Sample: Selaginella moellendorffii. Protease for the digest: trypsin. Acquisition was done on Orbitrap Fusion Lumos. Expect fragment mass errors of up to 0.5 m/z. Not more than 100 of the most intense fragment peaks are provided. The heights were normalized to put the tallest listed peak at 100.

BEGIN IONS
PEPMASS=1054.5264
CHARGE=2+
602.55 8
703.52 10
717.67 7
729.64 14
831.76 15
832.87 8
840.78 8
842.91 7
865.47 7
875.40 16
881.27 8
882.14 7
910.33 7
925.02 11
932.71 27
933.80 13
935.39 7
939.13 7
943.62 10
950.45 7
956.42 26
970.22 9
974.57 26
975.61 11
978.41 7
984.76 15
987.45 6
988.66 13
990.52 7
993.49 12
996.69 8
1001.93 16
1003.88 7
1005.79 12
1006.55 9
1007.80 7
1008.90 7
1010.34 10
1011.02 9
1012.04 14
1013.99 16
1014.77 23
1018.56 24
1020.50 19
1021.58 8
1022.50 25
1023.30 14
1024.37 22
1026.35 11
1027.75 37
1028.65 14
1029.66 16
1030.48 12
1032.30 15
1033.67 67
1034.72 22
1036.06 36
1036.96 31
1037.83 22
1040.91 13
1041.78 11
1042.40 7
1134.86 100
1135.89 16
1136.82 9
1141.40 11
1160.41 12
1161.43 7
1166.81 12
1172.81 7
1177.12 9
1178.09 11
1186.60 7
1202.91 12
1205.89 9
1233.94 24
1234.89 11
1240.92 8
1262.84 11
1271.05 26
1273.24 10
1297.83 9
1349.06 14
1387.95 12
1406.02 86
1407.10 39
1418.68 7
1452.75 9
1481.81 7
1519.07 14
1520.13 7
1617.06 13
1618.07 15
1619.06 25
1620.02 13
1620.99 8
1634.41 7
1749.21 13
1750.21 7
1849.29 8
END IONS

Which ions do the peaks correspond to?
602.55	y(6)
717.67	y(7)
831.76	y(8)
932.71	y(9)
1033.67	y(10)
1134.86	y(11)
1233.94	y(12)
1349.06	y(13)
1406.02	y(14)
1519.07	y(15)
1749.21	y(17)
703.52	b(6)
974.57	b(9)
875.40	b(8) or y(17)^2
1617.06	y(16)-NH3 or b(16)-H2O
832.87	y(8) 13C
933.80	y(9) 13C
975.61	b(9) 13C
1034.72	y(10) 13C
1135.89	y(11) 13C
1234.89	y(12) 13C
1407.10	y(14) 13C
1520.13	y(15) 13C
1750.21	y(17) 13C

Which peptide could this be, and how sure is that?
M[Oxidation]LVDDIGDVTTTNDGATILK
Posterior probability: 99%